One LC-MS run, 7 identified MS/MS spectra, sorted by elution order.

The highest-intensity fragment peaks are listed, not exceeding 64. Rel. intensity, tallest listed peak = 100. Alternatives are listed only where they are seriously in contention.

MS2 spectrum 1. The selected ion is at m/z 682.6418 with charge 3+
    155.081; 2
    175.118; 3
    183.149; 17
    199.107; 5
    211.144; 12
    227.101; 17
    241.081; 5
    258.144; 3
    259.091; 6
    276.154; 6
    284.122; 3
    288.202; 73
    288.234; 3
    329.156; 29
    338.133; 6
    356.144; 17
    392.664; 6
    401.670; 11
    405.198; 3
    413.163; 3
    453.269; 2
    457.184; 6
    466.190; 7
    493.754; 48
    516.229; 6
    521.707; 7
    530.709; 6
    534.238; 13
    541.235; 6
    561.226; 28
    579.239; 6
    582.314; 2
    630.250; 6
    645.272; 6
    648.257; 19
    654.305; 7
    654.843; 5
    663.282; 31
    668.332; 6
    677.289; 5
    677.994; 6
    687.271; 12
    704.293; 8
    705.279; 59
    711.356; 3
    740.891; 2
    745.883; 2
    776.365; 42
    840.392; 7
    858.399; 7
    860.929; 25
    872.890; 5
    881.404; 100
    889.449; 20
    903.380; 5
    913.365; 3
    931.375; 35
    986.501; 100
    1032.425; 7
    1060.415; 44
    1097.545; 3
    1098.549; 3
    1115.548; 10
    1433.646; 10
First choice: SRDSN(deam)SGPEEPLLEEEEK (0.99)
Labelled peaks:
mz,ion
986.501,y8
705.279,b7
493.754,y8 2+
1060.415,b10
776.365,y6
931.375,b9
663.282,y5
561.226,b5
889.449,y7
648.257,b6
356.144,PEE internal
183.149,PL-CO internal
227.101,PE internal
534.238,y4
687.271,b7-H2O
211.144,PL internal
401.670,b8 2+
1115.548,y9
1032.425,a10
521.707,b10-H2O 2+
466.190,b9 2+
338.133,PEE-H2O internal
645.272,y5-H2O
259.091,EE internal
457.184,b9-H2O 2+
579.239,b11 2+
530.709,b10 2+
392.664,b8-H2O 2+
276.154,y2
516.229,y4-H2O
630.250,b6-H2O
903.380,a9
241.081,EE-H2O internal
199.107,PE-CO internal
258.144,y2-H2O
284.122,GPE internal
913.365,b9-H2O
413.163,GPEE internal
711.356,PLLEEE internal
405.198,y3
453.269,EPLL internal
582.314,PLLEE internal
155.081,GP internal

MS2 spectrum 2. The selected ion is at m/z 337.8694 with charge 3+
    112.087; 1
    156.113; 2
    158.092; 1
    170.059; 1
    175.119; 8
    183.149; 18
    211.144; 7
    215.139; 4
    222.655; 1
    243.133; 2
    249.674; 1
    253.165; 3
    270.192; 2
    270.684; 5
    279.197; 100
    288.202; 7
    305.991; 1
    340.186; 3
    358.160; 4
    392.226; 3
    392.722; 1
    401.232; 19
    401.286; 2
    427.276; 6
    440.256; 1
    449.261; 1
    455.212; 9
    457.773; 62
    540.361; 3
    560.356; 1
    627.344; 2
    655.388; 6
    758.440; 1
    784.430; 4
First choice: PLEDLRLR (0.99)
Labelled peaks:
mz,ion
279.197,y4 2+
457.773,y7 2+
401.232,y6 2+
183.149,a2
455.212,b4
175.119,y1
211.144,b2
288.202,y2
655.388,y5-NH3
427.276,y3-NH3
270.684,y4-NH3 2+
358.160,LED internal
784.430,y6-NH3
215.139,LE-CO internal
392.226,y6-H2O 2+
540.361,y4-NH3
340.186,b3
270.192,y2-H2O
243.133,LE internal
392.722,y6-NH3 2+
112.087,Imm-R-NH3
449.261,y7-NH3 2+
158.092,y1-NH3
222.655,y3 2+

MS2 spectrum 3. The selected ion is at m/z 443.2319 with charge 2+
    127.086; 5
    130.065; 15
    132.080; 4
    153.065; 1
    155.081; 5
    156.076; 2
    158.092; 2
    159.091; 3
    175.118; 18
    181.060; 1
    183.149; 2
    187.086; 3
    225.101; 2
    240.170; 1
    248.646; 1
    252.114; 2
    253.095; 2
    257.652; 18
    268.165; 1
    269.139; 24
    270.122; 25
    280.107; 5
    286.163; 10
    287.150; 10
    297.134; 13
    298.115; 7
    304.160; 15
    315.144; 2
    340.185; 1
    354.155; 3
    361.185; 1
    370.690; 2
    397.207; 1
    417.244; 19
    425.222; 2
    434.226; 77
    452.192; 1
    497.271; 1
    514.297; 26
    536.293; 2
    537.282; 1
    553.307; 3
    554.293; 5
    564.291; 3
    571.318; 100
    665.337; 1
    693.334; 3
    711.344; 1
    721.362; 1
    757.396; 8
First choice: QWGPLER (0.99)
Labelled peaks:
mz,ion
571.318,y5
434.226,p-H2O 2+
514.297,y4
417.244,y3
175.118,y1
257.652,y4 2+
304.160,y2
297.134,b2-H2O
287.150,a2
286.163,y5 2+
757.396,y6
298.115,b2-NH3
554.293,y5-NH3
127.086,GP-CO internal
155.081,GP internal
693.334,b6-H2O
159.091,Imm-W
564.291,b5-H2O
354.155,b3-H2O
553.307,y5-H2O
315.144,b2
158.092,y1-NH3
370.690,y6-NH3 2+
497.271,y4-NH3
268.165,GPL internal
340.185,PLE internal
248.646,y4-H2O 2+
452.192,b4-NH3
397.207,GPLE internal
711.344,b6

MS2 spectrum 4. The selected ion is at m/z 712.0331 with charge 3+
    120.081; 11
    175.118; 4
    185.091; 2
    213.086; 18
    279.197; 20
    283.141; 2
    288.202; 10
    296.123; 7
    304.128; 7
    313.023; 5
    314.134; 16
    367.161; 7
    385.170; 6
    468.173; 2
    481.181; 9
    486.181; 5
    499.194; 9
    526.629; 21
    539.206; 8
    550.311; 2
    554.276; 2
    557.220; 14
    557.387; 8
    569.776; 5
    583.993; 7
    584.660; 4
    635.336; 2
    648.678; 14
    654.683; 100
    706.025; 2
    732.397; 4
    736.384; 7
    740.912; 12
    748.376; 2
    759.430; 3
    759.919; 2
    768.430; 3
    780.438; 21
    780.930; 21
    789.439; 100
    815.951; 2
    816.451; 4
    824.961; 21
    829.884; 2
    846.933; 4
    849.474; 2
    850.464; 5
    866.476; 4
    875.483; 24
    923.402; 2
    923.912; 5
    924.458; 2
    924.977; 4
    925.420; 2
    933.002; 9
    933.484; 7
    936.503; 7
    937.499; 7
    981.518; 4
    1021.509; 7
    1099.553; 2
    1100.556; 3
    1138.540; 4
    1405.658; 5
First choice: GDPDTAPPSERPLEDLRLR (0.99)
Labelled peaks:
mz,ion
654.683,y17 3+
789.439,y13 2+
875.483,y15 2+
780.930,y13-NH3 2+
780.438,y13-H2O 2+
824.961,y14 2+
279.197,y4 2+
213.086,DP internal
314.134,PDT internal
557.220,b6
740.912,y12 2+
288.202,y2
933.002,y16 2+
557.387,y4
539.206,b6-H2O
296.123,PDT-H2O internal
385.170,PDTA internal
486.181,b5
981.518,y17 2+
866.476,y15-H2O 2+
732.397,y12-NH3 2+
175.118,y1
816.451,y14-NH3 2+
185.091,PS internal
706.025,p-H2O 3+
815.951,y14-H2O 2+
468.173,b5-H2O

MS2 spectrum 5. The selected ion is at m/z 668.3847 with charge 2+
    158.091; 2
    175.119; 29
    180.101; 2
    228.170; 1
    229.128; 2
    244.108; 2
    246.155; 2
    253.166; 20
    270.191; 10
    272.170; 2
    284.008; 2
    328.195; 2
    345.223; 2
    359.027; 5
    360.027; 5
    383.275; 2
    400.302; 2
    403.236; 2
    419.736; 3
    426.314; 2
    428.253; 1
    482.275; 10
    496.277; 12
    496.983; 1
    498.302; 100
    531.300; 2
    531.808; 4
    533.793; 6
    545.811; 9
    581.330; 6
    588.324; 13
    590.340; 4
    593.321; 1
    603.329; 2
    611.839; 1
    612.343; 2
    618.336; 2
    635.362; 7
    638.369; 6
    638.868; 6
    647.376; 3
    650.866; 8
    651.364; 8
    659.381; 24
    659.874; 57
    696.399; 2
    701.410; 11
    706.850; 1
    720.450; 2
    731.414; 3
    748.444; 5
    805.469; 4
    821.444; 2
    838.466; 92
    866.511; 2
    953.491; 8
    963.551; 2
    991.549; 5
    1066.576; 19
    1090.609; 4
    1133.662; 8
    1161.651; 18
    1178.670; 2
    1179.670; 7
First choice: LRLDHLGWVAR (0.99)
Labelled peaks:
mz,ion
498.302,b4
838.466,y7
659.874,p-NH3 2+
175.119,y1
659.381,p-H2O 2+
253.166,b2-NH3
1066.576,y9
1161.651,b10
588.324,y5
496.277,b8 2+
701.410,y6
270.191,b2
545.811,b9 2+
953.491,y8
1133.662,a10
635.362,b5
581.330,b10 2+
533.793,y9 2+
748.444,b6
991.549,b8
805.469,b7
1090.609,b9
731.414,b6-NH3
419.736,y7 2+
158.091,y1-NH3
821.444,y7-NH3
383.275,b3
403.236,b7 2+
720.450,a6
531.300,y4
618.336,b5-NH3
246.155,y2
244.108,GW internal
345.223,y3
603.329,y10-NH3 2+
612.343,y10 2+ isotope
229.128,y2-NH3
963.551,a8
328.195,y3-NH3
611.839,y10 2+

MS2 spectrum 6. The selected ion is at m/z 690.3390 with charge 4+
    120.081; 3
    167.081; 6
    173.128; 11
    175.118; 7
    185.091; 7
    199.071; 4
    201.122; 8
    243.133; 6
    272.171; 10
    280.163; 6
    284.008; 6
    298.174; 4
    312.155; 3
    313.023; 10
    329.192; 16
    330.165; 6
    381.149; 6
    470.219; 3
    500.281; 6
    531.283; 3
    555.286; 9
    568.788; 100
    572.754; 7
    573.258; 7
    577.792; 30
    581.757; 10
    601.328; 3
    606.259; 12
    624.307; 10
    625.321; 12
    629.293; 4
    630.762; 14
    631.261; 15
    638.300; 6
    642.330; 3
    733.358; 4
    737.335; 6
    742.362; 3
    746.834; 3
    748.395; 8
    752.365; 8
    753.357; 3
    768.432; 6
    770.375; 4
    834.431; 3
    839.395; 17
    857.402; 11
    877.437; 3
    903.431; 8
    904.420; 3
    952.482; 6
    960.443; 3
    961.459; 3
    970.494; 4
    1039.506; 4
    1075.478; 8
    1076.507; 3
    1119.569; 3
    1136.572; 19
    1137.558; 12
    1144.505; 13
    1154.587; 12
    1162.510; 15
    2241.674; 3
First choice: DQHPQPSLGDSLESIPSLSQSPEPGR (0.99)
Labelled peaks:
mz,ion
568.788,y11-H2O 2+
577.792,y11 2+
1136.572,y11-H2O
839.395,y8-H2O
329.192,y3
1162.510,b11
1144.505,b11-H2O
1154.587,y11
1137.558,y11-NH3
625.321,y12-H2O 2+
606.259,b5
173.128,SL-CO internal
857.402,y8
624.307,y6-H2O
581.757,b11 2+
555.286,y5
903.431,b8
752.365,y7-H2O
1075.478,b10
201.122,SL internal
175.118,y1
185.091,PS internal
573.258,b11-H2O 2+ isotope
572.754,b11-H2O 2+
330.165,SLE internal
280.163,PSL-H2O internal
381.149,b3
167.081,PS-H2O internal
243.133,LE internal
638.300,b12 2+
952.482,y9-H2O
737.335,b14-H2O 2+
733.358,y14-H2O 2+
298.174,PSL internal
629.293,b12-H2O 2+
770.375,y7
970.494,y9
1039.506,y10-H2O
753.357,y7-NH3
312.155,SLE-H2O internal
960.443,b9
742.362,y14 2+

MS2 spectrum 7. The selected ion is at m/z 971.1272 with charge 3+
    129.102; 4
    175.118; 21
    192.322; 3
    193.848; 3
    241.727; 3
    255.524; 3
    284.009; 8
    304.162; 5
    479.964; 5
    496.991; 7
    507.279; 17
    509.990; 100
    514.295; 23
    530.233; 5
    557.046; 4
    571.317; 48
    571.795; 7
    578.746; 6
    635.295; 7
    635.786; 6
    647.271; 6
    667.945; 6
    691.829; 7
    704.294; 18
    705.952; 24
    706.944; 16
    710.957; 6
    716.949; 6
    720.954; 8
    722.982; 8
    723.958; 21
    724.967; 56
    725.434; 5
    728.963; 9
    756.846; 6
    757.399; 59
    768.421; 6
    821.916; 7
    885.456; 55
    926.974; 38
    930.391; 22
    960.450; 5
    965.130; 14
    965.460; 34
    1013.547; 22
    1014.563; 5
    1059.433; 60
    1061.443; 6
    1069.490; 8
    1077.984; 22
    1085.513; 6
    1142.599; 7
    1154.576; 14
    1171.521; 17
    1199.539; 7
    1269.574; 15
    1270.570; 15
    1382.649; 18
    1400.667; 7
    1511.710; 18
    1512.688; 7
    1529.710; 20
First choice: SRDSNSGPEEPLLEEEEKQWGPLER (0.99)
Labelled peaks:
mz,ion
1059.433,b10
757.399,y6
885.456,y7
571.317,y5
926.974,y15 2+
965.460,p-NH3 3+
514.295,y4
1077.984,b19 2+
1013.547,y8
930.391,b9
175.118,y1
1529.710,y12
704.294,b7
1382.649,b13
1511.710,b14
507.279,y8 2+
1270.570,b12 isotope
1269.574,b12
965.130,p-H2O 3+
1069.490,b19-NH3 2+
635.295,b12 2+
1199.539,b21 2+
1142.599,y9
1512.688,y12-NH3
1400.667,y11
691.829,b13 2+
571.795,y9 2+
821.916,y13 2+
647.271,b6
578.746,b11 2+
756.846,y12-NH3 2+
304.162,y2

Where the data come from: Taxonomy: Homo sapiens. Enzymatic digestion was performed using trypsin. Precursor fragmentation: HCD.